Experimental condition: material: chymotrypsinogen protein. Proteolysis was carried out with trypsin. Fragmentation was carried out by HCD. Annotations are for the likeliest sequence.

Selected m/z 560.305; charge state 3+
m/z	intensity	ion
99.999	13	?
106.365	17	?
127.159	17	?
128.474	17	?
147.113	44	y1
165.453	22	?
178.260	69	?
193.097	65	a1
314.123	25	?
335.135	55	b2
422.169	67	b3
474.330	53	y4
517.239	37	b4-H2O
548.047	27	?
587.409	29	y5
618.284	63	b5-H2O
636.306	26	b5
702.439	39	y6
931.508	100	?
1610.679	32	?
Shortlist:
- (cam)-YNSLTINNDITLLK [0.75]